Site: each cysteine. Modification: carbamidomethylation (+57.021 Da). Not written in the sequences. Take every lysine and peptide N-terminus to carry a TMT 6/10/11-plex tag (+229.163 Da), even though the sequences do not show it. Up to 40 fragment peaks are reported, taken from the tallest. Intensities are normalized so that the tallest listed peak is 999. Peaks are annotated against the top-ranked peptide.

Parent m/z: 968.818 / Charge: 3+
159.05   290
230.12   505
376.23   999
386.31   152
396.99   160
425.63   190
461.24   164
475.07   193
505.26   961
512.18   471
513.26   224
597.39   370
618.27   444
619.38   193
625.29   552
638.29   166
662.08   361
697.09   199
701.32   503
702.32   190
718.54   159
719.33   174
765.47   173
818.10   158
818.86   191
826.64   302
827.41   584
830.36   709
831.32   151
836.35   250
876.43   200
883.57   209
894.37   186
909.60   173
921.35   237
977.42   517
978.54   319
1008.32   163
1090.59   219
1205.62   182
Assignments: 376.23: y(1); 505.26: y(2); 618.27: y(3); 765.47: y(4); 894.37: y(5); 386.31: b(1); 475.07: b(7)++; 818.86: b(13)++; 512.18: b(3)-H3PO4; 625.29: b(4)-H3PO4; 425.63: b(7)-H3PO4++; 921.35: b(8)-H3PO4; 461.24: b(8)-H3PO4++; 662.08: b(11)-H3PO4++; 719.33: b(12)-H3PO4++; 827.41: b(14)-H3PO4++; 883.57: b(15)-H3PO4++; 638.29: b(10)-NH3++ or b(10)-H2O++; 159.05: imm(W); 619.38: y(3) M+1
Proposed sequence: RGS[+79.9663]LPAGASWQNTDLFEM[+15.9949]IEK [high, 90%] / RGSLPAGAS[+79.9663]WQNTDLFEM[+15.9949]IEK [very low, 5%]
Too few site-determining ions to place the modification firmly.
PTMs: phosphorylation on S3 and oxidation on M18
Chemical formula: C119[13C]8H201N30[15N]2O41PS
Observed mass: 2903.432 Da
Residues whose order the peaks leave open: G2-G7, A8-T13, D14-F16

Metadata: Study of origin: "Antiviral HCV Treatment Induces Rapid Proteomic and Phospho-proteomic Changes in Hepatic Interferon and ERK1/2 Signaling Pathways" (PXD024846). The sample material stems from Homo sapiens. The study asks how the liver proteome and phosphoproteome change when chronic hepatitis C is treated with direct-acting antivirals. Paired liver biopsies from 8 patients, taken before and immediately after treatment, were TMT-labelled and analysed for global proteins and phosphopeptides. Recorded for this sample: material: liver biopsy; clinical group: chronic hepatitis C virus infection; treatment: before and after direct-acting antiviral therapy mixed in TMT plex. Data were collected on Orbitrap Fusion. The fragment scans are low resolution (about ±0.5 m/z).